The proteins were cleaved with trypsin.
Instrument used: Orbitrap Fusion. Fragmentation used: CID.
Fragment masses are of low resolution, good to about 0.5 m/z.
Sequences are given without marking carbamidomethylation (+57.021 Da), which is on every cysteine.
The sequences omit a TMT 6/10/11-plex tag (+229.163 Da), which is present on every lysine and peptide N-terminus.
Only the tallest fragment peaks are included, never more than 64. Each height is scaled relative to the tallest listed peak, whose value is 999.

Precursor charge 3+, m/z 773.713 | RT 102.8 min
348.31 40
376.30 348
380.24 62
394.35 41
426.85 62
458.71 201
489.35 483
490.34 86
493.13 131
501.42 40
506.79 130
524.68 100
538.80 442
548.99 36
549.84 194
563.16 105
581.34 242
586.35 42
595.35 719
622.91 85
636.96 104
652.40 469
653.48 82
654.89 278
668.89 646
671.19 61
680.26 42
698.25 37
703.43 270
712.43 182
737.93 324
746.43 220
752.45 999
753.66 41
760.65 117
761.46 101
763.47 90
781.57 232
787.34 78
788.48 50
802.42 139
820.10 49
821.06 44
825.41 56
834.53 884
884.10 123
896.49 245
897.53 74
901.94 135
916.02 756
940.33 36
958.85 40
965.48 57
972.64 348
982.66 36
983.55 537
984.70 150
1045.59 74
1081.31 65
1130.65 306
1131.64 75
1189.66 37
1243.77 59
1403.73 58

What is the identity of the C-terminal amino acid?
That is lysine (K).

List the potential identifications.
LCM[+15.9949]HECLFSDEYLK (confident)

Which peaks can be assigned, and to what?
376.30 [y1] | 489.35 [y2] | 652.40 [y3] | 781.57 [y4] | 896.49 [y5] | 983.55 [y6] | 1130.65 [y7] | 1243.77 [y8] | 1403.73 [y9] | 787.34 [b4] | 394.35 [b4 2+] | 458.71 [b5 2+] | 538.80 [b6 2+] | 1189.66 [b7] | 595.35 [b7 2+] | 668.89 [b8 2+] | 712.43 [b9 2+] | 834.53 [b11 2+] | 916.02 [b12 2+] | 972.64 [b13 2+] | 763.47 [y4-H2O] | 965.48 [y6-H2O] | 586.35 [b7-H2O 2+] | 703.43 [b9-H2O 2+] | 825.41 [b11-H2O 2+] | 490.34 [y2 isotope] | 653.48 [y3 isotope] | 788.48 [b4 isotope] | 897.53 [y5 isotope] | 984.70 [y6 isotope] | 1131.64 [y7 isotope]

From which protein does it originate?
glycine dehydrogenase (aminomethyl-transferring) (B0F466), residues 397 to 410; the same sequence is also encoded elsewhere (other genes: 1).